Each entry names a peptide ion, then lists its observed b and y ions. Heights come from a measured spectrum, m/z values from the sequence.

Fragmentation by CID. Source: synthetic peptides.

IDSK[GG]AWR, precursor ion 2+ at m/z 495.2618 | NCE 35
175.119	20	y1
229.118	19	b2
315.166	2	b5 2+
316.150	6	b3
337.690	5	y4 2+
361.198	37	y2
381.206	100	y5 2+
408.206	5	b6 2+
432.235	46	y3
438.720	60	y6 2+
558.288	13	b4
629.325	26	b5
674.373	16	y4
761.405	60	y5
815.405	22	b6
876.432	27	y6

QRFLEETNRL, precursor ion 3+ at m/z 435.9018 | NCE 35
132.102	6	y1
252.150	12	y4 2+
273.163	9	b4 2+
285.167	6	b2
288.203	6	y2
316.672	12	y5 2+
337.685	69	b5 2+
381.193	6	y6 2+
402.246	100	y3
452.730	12	b7 2+
503.294	69	y4
511.269	6	y8 2+
545.319	25	b4
587.802	9	b9 2+
589.320	3	y9 2+
632.336	53	y5
674.362	19	b5
761.379	6	y6
803.405	6	b6

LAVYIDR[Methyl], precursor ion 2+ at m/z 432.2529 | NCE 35
185.128	51	b2
189.135	6	y1
284.197	29	b3
304.162	12	y2
340.192	43	y5 2+
375.711	28	y6 2+
417.246	34	y3
447.260	12	b4
560.344	7	b5
580.309	81	y4
675.371	2	b6
679.377	100	y5
750.414	9	y6

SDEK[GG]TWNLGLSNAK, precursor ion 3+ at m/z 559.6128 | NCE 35
203.066	3	b2
332.193	7	y3
351.711	8	y7 2+
408.732	13	y8 2+
419.225	22	y4
431.190	10	b6 2+
488.212	16	b7 2+
501.772	7	y9 2+
532.309	24	y5
544.754	68	b8 2+
552.296	7	y10 2+
573.265	3	b9 2+
574.247	9	b4
589.330	100	y6
629.807	12	b10 2+
673.323	17	b11 2+
675.294	7	b5
702.414	18	y7
730.344	5	b12 2+
737.886	27	y12 2+
765.863	1	b13 2+
795.400	2	y13 2+
816.457	9	y8
861.374	7	b6
975.417	4	b7

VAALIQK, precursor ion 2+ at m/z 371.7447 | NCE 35
147.113	2	y1
171.113	32	b2
242.150	6	b3
275.171	1	y2
286.692	1	y5 2+
355.234	5	b4
388.255	9	y3
468.318	2	b5
501.340	8	y4
572.377	100	y5
596.377	4	b6
643.414	20	y6